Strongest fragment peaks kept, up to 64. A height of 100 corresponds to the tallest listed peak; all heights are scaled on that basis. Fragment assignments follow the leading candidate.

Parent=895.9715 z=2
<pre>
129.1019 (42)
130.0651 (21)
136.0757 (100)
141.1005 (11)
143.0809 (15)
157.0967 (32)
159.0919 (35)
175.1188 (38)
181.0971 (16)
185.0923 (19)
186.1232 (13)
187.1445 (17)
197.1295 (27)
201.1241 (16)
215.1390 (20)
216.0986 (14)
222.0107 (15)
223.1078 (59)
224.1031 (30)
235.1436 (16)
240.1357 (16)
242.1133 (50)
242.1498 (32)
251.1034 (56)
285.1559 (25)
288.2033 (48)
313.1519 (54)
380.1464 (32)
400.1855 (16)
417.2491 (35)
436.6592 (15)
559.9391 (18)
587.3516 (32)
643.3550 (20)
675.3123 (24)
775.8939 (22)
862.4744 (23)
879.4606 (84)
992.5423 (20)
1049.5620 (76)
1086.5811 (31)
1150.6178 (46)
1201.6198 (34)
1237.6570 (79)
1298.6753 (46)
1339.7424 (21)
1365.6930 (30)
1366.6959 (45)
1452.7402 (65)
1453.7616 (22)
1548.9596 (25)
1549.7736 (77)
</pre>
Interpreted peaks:
| m/z | ion |
|---|---|
| 175.1188 | y1 |
| 288.2033 | y2 |
| 417.2491 | y3 |
| 587.3516 | y5 |
| 879.4606 | y7 |
| 992.5423 | y8 |
| 1049.5620 | y9 |
| 1150.6178 | y10 |
| 1237.6570 | y11 |
| 1365.6930 | y13 |
| 1452.7402 | y14 |
| 1549.7736 | y15 |
| 143.0809 | b2 |
| 242.1498 | b3 |
| 157.0967 | internal-PS-CO |
| 185.0923 | internal-PS |
| 197.1295 | internal-VP |
| 216.0986 | internal-SGA |
| 224.1031 | internal-PSG-H2O |
| 242.1133 | internal-PSG |
| 313.1519 | internal-PSGA |
| 400.1855 | internal-PSGAS |
| 136.0757 | immonium Y |
| 1366.6959 | y13+i |
Shortlist:
  AAVPSGASTGIYEAVELR, 99%
Modifications: none
Theoretical neutral mass: 1789.9210 Da
Precursor mass error: +4.1 ppm
Matched intensity: 60%
Bonds covered: 13 of 17
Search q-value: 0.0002
Source protein: Enolase (RRG08_027375, A0AAE0YL81)
Organism: Elysia crispata
Measured neutral mass: 1789.928 Da
Stretches of unproven order: G6-A7, Y12-E13, A14-V15

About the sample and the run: Sample origin: Elysia crispata. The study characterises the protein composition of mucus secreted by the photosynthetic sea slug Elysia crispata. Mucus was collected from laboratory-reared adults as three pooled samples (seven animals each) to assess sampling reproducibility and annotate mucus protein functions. Mucus extracted in Tris/urea/SDS buffer, reduced, alkylated, acetone-precipitated; SDS-PAGE, in-gel trypsin digestion; nanoLC (EASY-Spray C18, 120 min gradient) on Q Exactive Orbitrap MS/MS. Sample details: material: mucus; time: adult. Enzymatic digestion was performed using trypsin. MS2 spectra: HCD, acquired on Q Exactive.